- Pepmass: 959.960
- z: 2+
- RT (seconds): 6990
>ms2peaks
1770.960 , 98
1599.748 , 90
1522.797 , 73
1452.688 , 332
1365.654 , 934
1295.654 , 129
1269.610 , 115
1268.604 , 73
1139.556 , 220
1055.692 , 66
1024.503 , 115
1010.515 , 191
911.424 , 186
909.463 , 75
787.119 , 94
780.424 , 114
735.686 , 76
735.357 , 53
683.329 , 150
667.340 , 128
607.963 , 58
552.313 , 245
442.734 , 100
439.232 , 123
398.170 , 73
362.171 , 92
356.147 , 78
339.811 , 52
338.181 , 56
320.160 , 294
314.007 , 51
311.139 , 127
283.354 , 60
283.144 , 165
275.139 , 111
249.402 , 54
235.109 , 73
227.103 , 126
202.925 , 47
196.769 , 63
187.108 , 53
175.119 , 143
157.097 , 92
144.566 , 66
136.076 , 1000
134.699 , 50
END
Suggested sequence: GVYFSPEETELDLTYR (confidence 0.99)
Modified residues: none; Monoisotopic mass: 1917.8996 Da; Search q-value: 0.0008; Termini: one end was not made by the enzyme; Stretches of unproven order: G1-V2
Peaks accounted for: y1 at 175.119; y2 at 338.181; y3 at 439.232; y4 at 552.313; y5 at 667.340; y6 at 780.424; y7 at 909.463; y8 at 1010.515; y9 at 1139.556; y10 at 1268.604; y11 at 1365.654; y11^2 at 683.329; y12 at 1452.688; y13 at 1599.748; b2 at 157.097; b3 at 320.160; PE internal at 227.103; FS internal at 235.109; YF-CO internal at 283.144; YF internal at 311.139; PEE internal at 356.147; YFS internal at 398.170; imm. Y at 136.076

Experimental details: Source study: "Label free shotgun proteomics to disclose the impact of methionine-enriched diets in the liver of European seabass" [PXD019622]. The sample is from Dicentrarchus labrax. Digested with trypsin. What were the spectra measured on? Q Exactive.